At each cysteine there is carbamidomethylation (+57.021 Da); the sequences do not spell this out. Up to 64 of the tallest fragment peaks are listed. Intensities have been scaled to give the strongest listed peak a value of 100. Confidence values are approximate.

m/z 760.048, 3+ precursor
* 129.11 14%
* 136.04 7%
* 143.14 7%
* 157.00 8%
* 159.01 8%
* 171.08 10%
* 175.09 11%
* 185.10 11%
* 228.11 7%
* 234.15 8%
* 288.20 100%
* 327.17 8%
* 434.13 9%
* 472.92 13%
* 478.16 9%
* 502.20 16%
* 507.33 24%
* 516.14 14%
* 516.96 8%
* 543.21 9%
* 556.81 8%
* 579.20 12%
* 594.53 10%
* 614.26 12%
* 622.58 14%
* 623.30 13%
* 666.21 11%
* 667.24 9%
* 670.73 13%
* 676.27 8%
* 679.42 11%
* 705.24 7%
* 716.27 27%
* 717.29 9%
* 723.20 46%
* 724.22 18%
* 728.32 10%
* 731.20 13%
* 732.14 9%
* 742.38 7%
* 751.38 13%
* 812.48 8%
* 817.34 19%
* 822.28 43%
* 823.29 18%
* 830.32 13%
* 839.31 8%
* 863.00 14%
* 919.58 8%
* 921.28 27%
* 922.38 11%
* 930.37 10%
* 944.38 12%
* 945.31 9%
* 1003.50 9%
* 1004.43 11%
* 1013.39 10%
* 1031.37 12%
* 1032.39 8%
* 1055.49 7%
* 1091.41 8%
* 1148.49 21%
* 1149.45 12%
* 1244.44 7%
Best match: NYRPAEVNSVGGLVVGSTDESK - almost certain, 99%
PTMs: none; Chemical formula: C96H156N28O36; Monoisotopic mass: 2277.1237 Da; Share of listed intensity explained: 47%; Bonds covered: 16 of 21; Source protein: Relative of woc, isoform C (row, A0A0B4KER0); Position in protein: 191-212; Taxon: Drosophila melanogaster
What each peak is:
- y7, 723.20
- y8, 822.28
- y9, 921.28
- y12, 1148.49
- y7 iso1, 724.22
- y8 iso1, 823.29
- b12++, 622.58
- b9++, 516.14
- b8++, 472.92
- b6, 731.20
- b7, 830.32
- b9, 1031.37
- y12 iso1, 1149.45
- b8, 944.38
- y5, 579.20
- y6, 666.21
- b13++, 679.42
- y9 iso1, 922.38
- b11++, 594.53
- b9-H2O, 1013.39
- b8 iso1, 945.31
- b3, 434.13
- y4, 478.16
- b9 iso1, 1032.39
- y2, 234.15
- y11, 1091.41
- y17++, 839.31
- immonium Y, 136.04
- y7-H2O, 705.24
- b12, 1244.44

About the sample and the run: The study's record names Drosophila melanogaster and Homo sapiens. Sample conditions: strain: S2. Proteins were cut into peptides with trypsin. MS instrument: Orbitrap Fusion. The fragment scans are low resolution (about ±0.5 m/z).